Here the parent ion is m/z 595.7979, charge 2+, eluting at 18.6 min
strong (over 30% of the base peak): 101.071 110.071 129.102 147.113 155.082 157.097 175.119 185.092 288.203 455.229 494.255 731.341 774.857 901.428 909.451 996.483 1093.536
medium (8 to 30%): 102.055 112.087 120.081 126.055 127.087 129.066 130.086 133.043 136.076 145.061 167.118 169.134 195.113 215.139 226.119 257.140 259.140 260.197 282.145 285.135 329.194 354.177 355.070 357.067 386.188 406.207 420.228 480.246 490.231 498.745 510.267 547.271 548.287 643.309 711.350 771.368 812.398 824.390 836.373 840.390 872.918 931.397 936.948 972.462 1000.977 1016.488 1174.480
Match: PPSPTYQC(+57.02)LK - 99%
Modifications: carbamidomethylation on C8
Calculated monoisotopic mass: 1189.5801 Da
Precursor error: +0.9 ppm
Intensity explained: 57%
Backbone bonds with an ion: 9 of 9
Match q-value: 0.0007
Taxon: Mus musculus
Measured neutral mass: 1189.581 Da
Cleavage: one end was not made by the enzyme
Residues whose order the peaks leave open: none
Ion assignments:
- Q immonium, 101.071
- y1-18, 129.102
- y1-17, 130.086
- C(cam) immonium, 133.043
- Y immonium, 136.076
- y1, 147.113
- int(PS-28), 157.097
- a2, 167.118
- int(PS), 185.092
- b2, 195.113
- y2, 260.197
- b3, 282.145
- y3, 420.228
- y7^2+, 455.229
- b5, 480.246
- y8-17^2+, 490.231
- y8^2+, 498.745
- y9^2+, 547.271
- y4, 548.287
- b6, 643.309
- y5, 711.350
- b7, 771.368
- y6, 812.398
- y7, 909.451
- b8, 931.397
- y8, 996.483
- y9, 1093.536

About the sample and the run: The sample was prepared from Mus musculus. Proteins from plasma digested with trypsin, peptides fractionated offline (Dionex Ultimate 3000), separated by Easy-nLC 1200 and measured on Orbitrap Exploris 480 or Q Exactive HF; DDA library runs, DIA for samples. Sample conditions: material: blood plasma. Proteolytic enzyme: trypsin. Frag. method: HCD.